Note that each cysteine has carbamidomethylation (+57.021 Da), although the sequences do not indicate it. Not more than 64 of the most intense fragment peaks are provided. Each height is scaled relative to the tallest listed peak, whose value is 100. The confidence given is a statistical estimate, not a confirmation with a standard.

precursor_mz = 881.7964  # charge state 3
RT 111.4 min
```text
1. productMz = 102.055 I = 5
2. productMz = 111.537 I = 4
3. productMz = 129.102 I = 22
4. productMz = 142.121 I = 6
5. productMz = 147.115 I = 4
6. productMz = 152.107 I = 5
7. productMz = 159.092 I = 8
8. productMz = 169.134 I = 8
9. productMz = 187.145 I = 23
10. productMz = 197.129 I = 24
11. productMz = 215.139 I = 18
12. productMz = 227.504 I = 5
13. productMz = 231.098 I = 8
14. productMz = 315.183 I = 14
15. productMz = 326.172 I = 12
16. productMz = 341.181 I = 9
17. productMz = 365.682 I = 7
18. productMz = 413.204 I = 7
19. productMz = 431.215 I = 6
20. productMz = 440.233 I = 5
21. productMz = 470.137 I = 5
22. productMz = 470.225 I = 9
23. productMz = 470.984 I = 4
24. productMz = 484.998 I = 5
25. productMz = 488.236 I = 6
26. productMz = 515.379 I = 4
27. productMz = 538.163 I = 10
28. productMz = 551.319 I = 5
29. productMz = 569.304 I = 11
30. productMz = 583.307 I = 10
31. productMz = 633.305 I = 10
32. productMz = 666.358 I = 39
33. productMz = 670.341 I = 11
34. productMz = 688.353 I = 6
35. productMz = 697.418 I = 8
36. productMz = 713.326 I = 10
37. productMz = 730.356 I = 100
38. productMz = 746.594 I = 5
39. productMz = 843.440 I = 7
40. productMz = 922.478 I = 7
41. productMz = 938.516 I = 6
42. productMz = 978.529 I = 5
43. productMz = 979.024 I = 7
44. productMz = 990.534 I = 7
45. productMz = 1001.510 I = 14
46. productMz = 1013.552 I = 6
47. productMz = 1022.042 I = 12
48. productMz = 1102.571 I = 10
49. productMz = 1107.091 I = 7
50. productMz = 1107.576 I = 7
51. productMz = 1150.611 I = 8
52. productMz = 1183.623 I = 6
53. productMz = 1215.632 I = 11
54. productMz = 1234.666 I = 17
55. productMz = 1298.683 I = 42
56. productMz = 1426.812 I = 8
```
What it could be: {"LTESGLSITEWKPVTGTLPPM[Oxidation]NQK": "99%"}
Formula: C117H191N29O38S
Precursor error: +1.8 ppm
Explained intensity: 76%
Order not fixed by the main ion series: L1-T2, I8-K12, P13-V14, G16-T17, P20-Q23
Fragment matches: imm(E) 102.06, y1-H2O 129.10, y1 147.12, imm(W) 159.09, a2 187.15, b2-H2O 197.13, b2 215.14, internal TE 231.10, internal WK 315.18, b3-H2O 326.17, y6^2+ 365.68, b4-H2O 413.20, b4 431.22, b5-H2O 470.23, b5 488.24, y5-CH4SO 569.30, b6-H2O 583.31, y5 633.31, y6-CH4SO 666.36, b7-H2O 670.34, b7 688.35, y6-NH3 713.33, y6 730.36, y7 843.44, y17^2+ 978.53, y17^2+ isotope 979.02, y9 1001.51, y18^2+ 1022.04, y10 1102.57, y20^2+ 1107.09, y21^2+ 1150.61, y11-H2O 1183.62, y12 1298.68

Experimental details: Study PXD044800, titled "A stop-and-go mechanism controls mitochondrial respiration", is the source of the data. The biological source of the sample is Saccharomyces cerevisiae. Conditions of this sample: material: mitochondria. Proteolysis: trypsin. Spectrometer: Orbitrap Exploris 480.